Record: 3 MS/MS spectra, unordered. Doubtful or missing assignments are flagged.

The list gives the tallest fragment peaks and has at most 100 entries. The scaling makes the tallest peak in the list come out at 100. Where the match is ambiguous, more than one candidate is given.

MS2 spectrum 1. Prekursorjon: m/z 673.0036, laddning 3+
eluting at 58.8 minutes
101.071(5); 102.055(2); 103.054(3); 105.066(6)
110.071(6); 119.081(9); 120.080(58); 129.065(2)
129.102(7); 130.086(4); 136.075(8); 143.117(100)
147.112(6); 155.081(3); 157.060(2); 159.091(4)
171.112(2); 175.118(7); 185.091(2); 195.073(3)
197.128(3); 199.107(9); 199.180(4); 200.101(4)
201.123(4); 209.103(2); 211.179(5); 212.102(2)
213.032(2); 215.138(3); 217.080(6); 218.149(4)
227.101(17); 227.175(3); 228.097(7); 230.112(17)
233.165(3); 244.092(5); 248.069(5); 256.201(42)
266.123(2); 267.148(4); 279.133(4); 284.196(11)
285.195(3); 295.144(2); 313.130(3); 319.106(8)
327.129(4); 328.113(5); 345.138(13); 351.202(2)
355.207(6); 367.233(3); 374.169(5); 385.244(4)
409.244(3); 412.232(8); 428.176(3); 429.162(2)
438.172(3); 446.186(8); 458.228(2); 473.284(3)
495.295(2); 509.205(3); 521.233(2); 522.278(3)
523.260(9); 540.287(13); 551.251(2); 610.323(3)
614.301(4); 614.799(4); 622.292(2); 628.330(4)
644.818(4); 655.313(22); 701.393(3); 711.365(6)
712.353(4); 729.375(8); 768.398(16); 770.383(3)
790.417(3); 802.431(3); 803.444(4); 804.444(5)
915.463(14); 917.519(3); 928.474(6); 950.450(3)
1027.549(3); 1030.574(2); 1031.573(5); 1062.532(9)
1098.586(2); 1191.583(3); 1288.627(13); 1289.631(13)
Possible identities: {"[+57.0215]-ILTQDTPEFFIDQGHAK": 0.90}
Annotation: 101.071 = Q immonium | 102.055 = E immonium | 110.071 = H immonium | 120.080 = F immonium | 129.102 = y1-H2O | 130.086 = y1-NH3 | 143.117 = a1 | 147.112 = y1 | 171.112 = b1 | 197.128 = internal LT-H2O | 199.107 = internal TP | 201.123 = y2-NH3 | 209.103 = internal HA | 212.102 = internal TQ-H2O | 215.138 = internal LT | 217.080 = internal DT | 218.149 = y2 | 227.101 = internal PE | 230.112 = internal TQ | 244.092 = internal QD | 256.201 = a2 | 266.123 = internal GHA | 267.148 = internal FF-CO | 284.196 = b2 | 295.144 = internal FF | 327.129 = internal TQD-H2O | 345.138 = internal TQD | 355.207 = y3 | 367.233 = b3-H2O | 374.169 = internal PEF | 385.244 = b3 | 412.232 = y4 | 438.172 = internal DQGH | 446.186 = internal TQDT | 495.295 = b4-H2O | 523.260 = y5-NH3 | 540.287 = y5 | 610.323 = b5-H2O | 628.330 = b5 | 644.818 = y11(2+) | 655.313 = y6 | 711.365 = b6-H2O | 712.353 = b6-NH3 | 729.375 = b6 | 768.398 = y7 | 915.463 = y8 | 1062.532 = y9 | 1191.583 = y10 | 1288.627 = y11 | 1289.631 = y11+i

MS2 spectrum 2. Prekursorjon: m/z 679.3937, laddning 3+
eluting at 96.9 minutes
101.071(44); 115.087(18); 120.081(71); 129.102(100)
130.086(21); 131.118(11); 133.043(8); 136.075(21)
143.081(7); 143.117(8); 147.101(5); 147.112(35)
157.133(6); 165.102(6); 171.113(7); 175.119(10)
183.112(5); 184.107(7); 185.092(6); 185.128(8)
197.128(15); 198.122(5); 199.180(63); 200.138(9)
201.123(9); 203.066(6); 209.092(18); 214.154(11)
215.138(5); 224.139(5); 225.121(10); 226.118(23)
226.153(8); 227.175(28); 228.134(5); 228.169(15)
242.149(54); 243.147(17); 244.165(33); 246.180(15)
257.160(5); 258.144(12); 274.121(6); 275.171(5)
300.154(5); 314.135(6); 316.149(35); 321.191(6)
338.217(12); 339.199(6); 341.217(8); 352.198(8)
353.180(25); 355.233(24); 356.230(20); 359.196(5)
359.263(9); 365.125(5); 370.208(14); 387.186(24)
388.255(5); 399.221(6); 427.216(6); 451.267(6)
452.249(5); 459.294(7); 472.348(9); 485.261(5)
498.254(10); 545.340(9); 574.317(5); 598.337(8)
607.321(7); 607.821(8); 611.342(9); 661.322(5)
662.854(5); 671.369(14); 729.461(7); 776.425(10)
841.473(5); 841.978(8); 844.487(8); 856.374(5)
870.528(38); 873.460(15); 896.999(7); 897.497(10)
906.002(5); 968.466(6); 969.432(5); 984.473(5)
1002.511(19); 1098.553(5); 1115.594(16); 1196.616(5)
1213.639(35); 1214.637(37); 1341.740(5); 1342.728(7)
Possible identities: {"ILQLQVKPSANDQELLVK": 0.99}
Annotation: 101.071 = Q immonium | 129.102 = y1-H2O | 130.086 = y1-NH3 | 147.112 = y1 | 199.180 = a2 | 227.175 = b2 | 228.169 = y2-H2O | 246.180 = y2 | 341.217 = internal LQV | 355.233 = b3 | 356.230 = internal QVK | 359.263 = y3 | 370.208 = internal QLQ | 472.348 = y4 | 607.321 = y11(2+) | 607.821 = y11(2+)+i | 662.854 = y12-NH3(2+) | 671.369 = y12(2+) | 776.425 = y14-NH3(2+) | 841.473 = y15(2+) | 841.978 = y15(2+)+i | 896.999 = y16-NH3(2+) | 897.497 = y16-NH3(2+)+i | 1196.616 = y11-NH3 | 1213.639 = y11 | 1214.637 = y11+i | 1341.740 = y12

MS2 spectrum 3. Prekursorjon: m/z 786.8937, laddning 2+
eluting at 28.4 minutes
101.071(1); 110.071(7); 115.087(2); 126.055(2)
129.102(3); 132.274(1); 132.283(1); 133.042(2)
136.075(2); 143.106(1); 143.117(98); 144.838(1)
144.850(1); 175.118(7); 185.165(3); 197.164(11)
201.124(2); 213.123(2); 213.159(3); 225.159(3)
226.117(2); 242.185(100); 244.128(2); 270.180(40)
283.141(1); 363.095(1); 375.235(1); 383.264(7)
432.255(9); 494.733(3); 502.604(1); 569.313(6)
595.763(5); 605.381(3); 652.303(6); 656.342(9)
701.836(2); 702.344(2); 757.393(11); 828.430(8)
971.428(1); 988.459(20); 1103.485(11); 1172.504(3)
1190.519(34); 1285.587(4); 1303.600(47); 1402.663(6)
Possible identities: {"[+57.0215]-LVLSDC[+57.0215]ATSHGSLR": 0.75}
Annotation: 110.071 = H immonium | 133.042 = C(cam) immonium | 143.117 = a1 | 175.118 = y1 | 185.165 = internal VL-CO | 201.124 = internal LS | 213.159 = internal VL | 242.185 = a2 | 270.180 = b2 | 363.095 = internal SDC[+57.0215] | 375.235 = y3 | 383.264 = b3 | 432.255 = y4 | 494.733 = y9(2+) | 569.313 = y5 | 595.763 = y11(2+) | 652.303 = y12(2+) | 656.342 = y6 | 701.836 = y13(2+) | 757.393 = y7 | 828.430 = y8 | 971.428 = y9-NH3 | 988.459 = y9 | 1103.485 = y10 | 1172.504 = y11-H2O | 1190.519 = y11 | 1285.587 = b12 | 1303.600 = y12 | 1402.663 = y13

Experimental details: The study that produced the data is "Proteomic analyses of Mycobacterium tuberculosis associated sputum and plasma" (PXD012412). Species listed for the study: Mycobacterium tuberculosis and Homo sapiens. Conditions of this sample: extract: FASP tryptic digest. enzyme=trypsin. Fragmentation was carried out by HCD, with Q Exactive as the instrument.